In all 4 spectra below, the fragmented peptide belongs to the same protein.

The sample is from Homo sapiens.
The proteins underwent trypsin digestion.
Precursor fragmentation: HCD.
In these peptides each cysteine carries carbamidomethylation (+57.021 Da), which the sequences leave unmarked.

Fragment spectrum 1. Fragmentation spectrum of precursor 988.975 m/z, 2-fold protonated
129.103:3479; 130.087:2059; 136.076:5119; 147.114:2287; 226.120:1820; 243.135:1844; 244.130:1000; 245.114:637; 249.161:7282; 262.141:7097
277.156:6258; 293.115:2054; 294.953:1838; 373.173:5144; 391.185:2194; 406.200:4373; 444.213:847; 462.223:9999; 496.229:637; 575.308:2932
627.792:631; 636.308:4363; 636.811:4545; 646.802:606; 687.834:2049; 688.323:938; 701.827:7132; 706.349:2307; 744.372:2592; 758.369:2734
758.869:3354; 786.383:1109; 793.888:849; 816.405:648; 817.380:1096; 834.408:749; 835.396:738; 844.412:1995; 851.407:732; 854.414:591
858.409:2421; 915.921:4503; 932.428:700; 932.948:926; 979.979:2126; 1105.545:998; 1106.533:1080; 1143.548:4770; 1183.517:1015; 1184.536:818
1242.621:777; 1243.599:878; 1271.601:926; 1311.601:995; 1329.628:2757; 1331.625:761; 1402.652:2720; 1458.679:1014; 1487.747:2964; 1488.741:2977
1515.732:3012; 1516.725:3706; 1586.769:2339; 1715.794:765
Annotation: y1 147.114; y2 262.141; y3 391.185; y4 462.223; y5 575.308; y6 706.349; y7 834.408; y9 1105.545; y11 1329.628; y12 1458.679; y13^2 786.383; y15^2 932.428; b2 277.156; b3 406.200; b9 1143.548; b10 1271.601; b10^2 636.308; b11 1402.652; b11^2 701.827; b12 1515.732; b12^2 758.369; b13 1586.769; b13^2 793.888; b14^2 858.409; b15^2 915.921; y1-18 129.103; y1-17 130.087; y2-18 244.130; y2-17 245.114; y3-18 373.173; y4-18 444.213; y7-18 816.405; y7-17 817.380; b7-18 854.414; b10-17^2 627.792; a2 249.161; a12 1487.747; precursor-18^2 979.979; int. EL 243.135; int. YE 293.115; int. SHRD 496.229; imm Y 136.076; b10^2 iso1 636.811; b12^2 iso1 758.869; a12 iso1 1488.741; b12 iso1 1516.725
Proposed sequence: LYELESHRDQMIAEDK
Conf.: high
Could also be: none

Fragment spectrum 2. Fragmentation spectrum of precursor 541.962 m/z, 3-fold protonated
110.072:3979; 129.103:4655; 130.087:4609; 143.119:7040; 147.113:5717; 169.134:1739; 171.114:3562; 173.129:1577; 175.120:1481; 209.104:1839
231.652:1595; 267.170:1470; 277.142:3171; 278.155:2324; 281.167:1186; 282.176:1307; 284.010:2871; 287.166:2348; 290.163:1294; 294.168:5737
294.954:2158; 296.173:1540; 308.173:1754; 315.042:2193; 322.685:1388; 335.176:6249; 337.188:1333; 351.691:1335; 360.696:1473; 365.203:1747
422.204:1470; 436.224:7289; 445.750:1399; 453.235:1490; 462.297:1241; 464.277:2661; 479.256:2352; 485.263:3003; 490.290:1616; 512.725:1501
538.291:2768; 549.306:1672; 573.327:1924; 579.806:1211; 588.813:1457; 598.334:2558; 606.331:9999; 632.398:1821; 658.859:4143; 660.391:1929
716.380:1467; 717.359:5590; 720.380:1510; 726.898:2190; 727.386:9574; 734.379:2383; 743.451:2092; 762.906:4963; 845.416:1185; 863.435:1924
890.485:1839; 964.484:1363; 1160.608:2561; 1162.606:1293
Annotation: y1 147.113; y2 278.155; y3 335.176; y4 436.224; y5 549.306; y6 606.331; y7 734.379; y8 863.435; y9 964.484; y11 1160.608; y12^2 658.859; y13^2 727.386; y13^3 485.263; y14^2 762.906; b2 171.114; b3 308.173; b4 464.277; b5^2 281.167; b6 660.391; b8 890.485; b8^2 445.750; b10^2 538.291; y1-18 129.103; y1-17 130.087; y7-18 716.380; y7-17 717.359; y8-18 845.416; b3-18 290.163; a2 143.119; a6 632.398; int. AH 209.104; int. HR 294.168; int. AHR 365.203; int. HRPV 490.290; imm H 110.072
Proposed sequence: VAHRPVTQ(deam)QGLTGMK
Conf.: high
Could also be: none

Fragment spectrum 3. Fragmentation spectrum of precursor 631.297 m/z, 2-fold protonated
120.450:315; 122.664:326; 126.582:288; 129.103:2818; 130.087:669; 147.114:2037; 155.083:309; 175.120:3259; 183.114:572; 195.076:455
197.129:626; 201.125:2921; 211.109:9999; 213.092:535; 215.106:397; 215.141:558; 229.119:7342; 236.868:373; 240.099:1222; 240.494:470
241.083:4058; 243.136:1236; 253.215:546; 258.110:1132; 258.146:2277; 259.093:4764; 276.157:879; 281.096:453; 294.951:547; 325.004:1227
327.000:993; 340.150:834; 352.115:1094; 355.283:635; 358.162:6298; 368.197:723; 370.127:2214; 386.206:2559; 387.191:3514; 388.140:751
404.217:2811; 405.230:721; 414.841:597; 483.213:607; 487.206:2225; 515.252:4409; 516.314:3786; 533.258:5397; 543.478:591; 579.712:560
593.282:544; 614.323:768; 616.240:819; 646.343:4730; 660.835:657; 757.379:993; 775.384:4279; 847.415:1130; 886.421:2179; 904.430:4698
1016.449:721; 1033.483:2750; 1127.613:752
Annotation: y1 147.114; y2 276.157; y3 404.217; y4 533.258; y5 646.343; y6 775.384; y7 904.430; y8 1033.483; b2 229.119; b3 358.162; b4 487.206; y1-18 129.103; y1-17 130.087; y2-18 258.146; y3-18 386.206; y3-17 387.191; y4-18 515.252; y6-18 757.379; y7-18 886.421; y8-17 1016.449; b2-18 211.109; b3-18 340.150; a2 201.125; int. EI-28 215.141; int. EQ-18 240.099; int. EE-18 241.083; int. EI 243.136; int. EQ 258.110; int. EE 259.093; int. EEE-18 370.127; int. EEE 388.140
Proposed sequence: (ac)-SVEEEIEQEK
Conf.: high
Could also be: none

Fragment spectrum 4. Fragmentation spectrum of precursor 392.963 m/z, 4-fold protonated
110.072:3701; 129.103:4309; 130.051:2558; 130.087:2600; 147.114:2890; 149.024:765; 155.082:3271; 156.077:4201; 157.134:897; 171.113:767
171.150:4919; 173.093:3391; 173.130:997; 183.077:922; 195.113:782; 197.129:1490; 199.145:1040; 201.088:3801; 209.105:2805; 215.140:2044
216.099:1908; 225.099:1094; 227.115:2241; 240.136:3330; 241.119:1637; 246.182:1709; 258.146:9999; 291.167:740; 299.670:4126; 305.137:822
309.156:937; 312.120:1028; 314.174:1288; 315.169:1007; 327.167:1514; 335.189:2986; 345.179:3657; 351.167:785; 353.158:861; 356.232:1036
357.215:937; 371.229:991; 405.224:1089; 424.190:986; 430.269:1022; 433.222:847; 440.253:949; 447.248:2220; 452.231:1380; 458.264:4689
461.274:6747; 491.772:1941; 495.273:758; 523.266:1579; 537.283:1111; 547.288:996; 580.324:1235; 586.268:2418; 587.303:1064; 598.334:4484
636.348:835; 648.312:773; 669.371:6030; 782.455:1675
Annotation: y1 147.114; y2 246.182; y4 461.274; y5 598.334; y5^2 299.670; y6 669.371; y6^2 335.189; y7 782.455; y9^2 491.772; b2 258.146; b3 345.179; b3^2 173.093; b4 458.264; b5 587.303; y1-18 129.103; y1-17 130.087; y3-18 356.232; y3-17 357.215; y5-18 580.324; y8-18^2 447.248; y10-18^2 547.288; b2-18 240.136; b2-17 241.119; b3-18 327.167; b4-18 440.253; a4 430.269; int. EA-18 183.077; int. EA 201.088; int. AH 209.105; int. SQ 216.099; int. HS 225.099; int. LEA 314.174; int. SQV 315.169; int. HSQ 353.158; int. HSQV 452.231; imm H 110.072
Proposed sequence: KESLEAEIAHSQVK
Conf.: high
Could also be: none

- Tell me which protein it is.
  Intraflagellar transport protein 74 homolog (IFT74, Q96LB3).

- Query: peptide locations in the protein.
  VAHRPVTQQGLTGMK (67-81), SVEEEIEQEK (203-212), KESLEAEIAHSQVK (258-271), LYELESHRDQMIAEDK (281-296).

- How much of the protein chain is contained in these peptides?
  9% coverage, from 55 of 600 residues.